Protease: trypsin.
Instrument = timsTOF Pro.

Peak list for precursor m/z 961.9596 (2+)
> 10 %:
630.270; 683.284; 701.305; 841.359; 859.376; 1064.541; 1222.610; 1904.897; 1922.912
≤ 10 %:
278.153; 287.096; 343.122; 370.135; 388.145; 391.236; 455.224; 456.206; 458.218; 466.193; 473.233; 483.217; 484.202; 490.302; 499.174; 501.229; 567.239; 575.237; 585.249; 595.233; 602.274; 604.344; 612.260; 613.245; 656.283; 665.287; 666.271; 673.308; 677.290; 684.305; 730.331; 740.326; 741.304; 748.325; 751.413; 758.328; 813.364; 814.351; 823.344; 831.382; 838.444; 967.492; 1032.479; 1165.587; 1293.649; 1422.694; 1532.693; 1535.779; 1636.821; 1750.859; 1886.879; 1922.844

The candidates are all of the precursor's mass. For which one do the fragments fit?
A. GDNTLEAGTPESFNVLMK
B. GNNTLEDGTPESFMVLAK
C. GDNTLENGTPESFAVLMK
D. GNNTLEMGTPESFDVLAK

Candidate A.

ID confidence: almost certain
Peak annotations: y2 at 278.153 | y3 at 391.236 | y4 at 490.302 | y5 at 604.344 | y6 at 751.413 | y7 at 838.444 | y8 at 967.492 | y9 at 1064.541 | y10 at 1165.587 | y11 at 1222.610 | y12 at 1293.649 | y13 at 1422.694 | y14 at 1535.779 | y15 at 1636.821 | y16 at 1750.859 | b3 at 287.096 | b4 at 388.145 | b5 at 501.229 | b6 at 630.270 | b7 at 701.305 | b8 at 758.328 | b9 at 859.376 | b15 at 1532.693 | b4-H2O at 370.135 | b5-H2O at 483.217 | b5-NH3 at 484.202 | b6-H2O at 612.260 | b6-NH3 at 613.245 | b8-H2O at 740.326 | b8-NH3 at 741.304 | b9-H2O at 841.359 | a5 at 473.233 | a6 at 602.274 | a7 at 673.308 | a8 at 730.331 | a9 at 831.382 | prec at 1922.912